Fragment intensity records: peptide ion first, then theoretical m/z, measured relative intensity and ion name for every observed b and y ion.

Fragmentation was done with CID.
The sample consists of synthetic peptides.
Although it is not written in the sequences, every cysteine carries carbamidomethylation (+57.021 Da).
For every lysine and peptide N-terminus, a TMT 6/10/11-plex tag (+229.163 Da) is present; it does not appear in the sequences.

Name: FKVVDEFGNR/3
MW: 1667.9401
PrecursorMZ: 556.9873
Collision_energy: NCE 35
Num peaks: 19
175.1190 3 y1
346.1833 2 y3
367.7519 11 b2++
377.2386 3 b1
417.2861 23 b3++
418.6985 3 y7++
466.8203 17 b4++
493.2518 27 y4
524.3338 100 b5++
588.8551 38 b6++
622.2944 41 y5
646.8616 11 y9++
662.3893 8 b7++
690.9000 17 b8++
734.4965 4 b2
737.3213 10 y6
747.9215 38 b9++
836.3897 6 y7
935.4581 3 y8

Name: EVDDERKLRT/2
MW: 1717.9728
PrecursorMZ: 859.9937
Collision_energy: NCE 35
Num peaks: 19
359.2128 6 b1
451.8085 3 y5++
458.2812 8 b2
516.3298 11 y6++
573.3082 85 b3
631.3568 21 y8++
665.8720 13 b7++
680.8909 26 y9++
688.3351 100 b4
722.4140 11 b8++
746.5086 10 y4
800.4646 81 b9++
817.3777 29 b5
902.6097 15 y5
973.4788 3 b6
1031.6523 47 y6
1146.6792 32 y7
1261.7062 2 y8
1360.7745 2 y9

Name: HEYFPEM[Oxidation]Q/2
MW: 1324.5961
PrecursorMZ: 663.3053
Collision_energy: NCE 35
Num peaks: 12
294.1118 9 y2
367.2291 3 b1
452.2318 1 b5++
496.2717 9 b2
516.7531 6 b6++
520.2072 69 y4
590.2708 41 b7++
806.4034 100 b4
830.3389 2 y6
903.4562 2 b5
1032.4988 13 b6
1179.5342 5 b7

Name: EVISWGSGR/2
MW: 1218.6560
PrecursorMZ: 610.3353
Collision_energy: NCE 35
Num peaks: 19
175.1190 16 y1
188.6006 3 y4++
232.1404 3 y2
319.1725 2 y3
359.2128 45 b1
376.1939 10 y4
381.6983 3 y7++
431.2325 5 y8++
458.2812 27 b2
562.2732 10 y5
571.3653 100 b3
649.3052 22 y6
658.3973 36 b4
762.3893 25 y7
844.4766 10 b5
861.4577 51 y8
901.4981 20 b6
988.5301 12 b7
1045.5516 43 b8